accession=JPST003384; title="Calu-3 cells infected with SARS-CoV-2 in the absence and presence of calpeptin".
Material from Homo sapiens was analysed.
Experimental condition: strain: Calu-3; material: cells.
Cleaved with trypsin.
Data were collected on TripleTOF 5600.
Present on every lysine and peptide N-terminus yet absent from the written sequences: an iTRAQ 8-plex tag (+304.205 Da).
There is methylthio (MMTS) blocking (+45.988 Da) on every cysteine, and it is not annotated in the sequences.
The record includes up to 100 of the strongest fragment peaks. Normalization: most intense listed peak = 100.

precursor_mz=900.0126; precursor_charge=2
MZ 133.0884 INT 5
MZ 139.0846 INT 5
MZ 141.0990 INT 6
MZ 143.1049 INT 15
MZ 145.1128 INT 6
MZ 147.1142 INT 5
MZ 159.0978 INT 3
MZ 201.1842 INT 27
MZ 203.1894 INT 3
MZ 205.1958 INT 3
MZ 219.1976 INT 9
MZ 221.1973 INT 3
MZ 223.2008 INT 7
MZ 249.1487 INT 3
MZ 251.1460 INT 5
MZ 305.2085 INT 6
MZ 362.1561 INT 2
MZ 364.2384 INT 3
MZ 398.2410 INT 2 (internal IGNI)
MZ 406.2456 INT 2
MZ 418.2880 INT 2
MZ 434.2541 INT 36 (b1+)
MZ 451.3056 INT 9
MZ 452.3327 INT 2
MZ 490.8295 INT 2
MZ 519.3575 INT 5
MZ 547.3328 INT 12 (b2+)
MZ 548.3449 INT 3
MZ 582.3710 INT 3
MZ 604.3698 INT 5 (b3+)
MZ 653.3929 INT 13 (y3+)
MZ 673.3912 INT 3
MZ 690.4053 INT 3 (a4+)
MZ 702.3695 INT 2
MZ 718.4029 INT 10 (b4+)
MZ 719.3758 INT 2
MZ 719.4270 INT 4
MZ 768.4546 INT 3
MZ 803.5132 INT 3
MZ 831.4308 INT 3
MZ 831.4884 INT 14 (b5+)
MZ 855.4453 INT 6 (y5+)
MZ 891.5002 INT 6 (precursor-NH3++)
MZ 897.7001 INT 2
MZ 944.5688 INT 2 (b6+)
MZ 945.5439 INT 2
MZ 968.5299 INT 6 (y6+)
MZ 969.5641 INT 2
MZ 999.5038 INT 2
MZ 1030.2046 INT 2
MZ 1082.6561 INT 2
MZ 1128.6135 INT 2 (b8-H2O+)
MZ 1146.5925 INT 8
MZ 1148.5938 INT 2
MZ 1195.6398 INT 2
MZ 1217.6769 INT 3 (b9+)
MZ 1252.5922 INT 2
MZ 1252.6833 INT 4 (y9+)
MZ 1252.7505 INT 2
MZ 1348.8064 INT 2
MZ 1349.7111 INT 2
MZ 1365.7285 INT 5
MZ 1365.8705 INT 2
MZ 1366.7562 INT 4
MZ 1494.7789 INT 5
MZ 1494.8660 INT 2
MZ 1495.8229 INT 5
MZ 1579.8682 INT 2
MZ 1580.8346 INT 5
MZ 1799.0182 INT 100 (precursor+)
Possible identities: {"EIGNIISDAMK": "near certain"}
Chemical formula: C64[13C]14H135N19[15N]2O24S | Theoretical neutral mass: 1798.0120 Da | Mass error: -0.7 ppm | Protein's organism: Homo sapiens | Residues the ladder does not order: S7-D8, M10-K11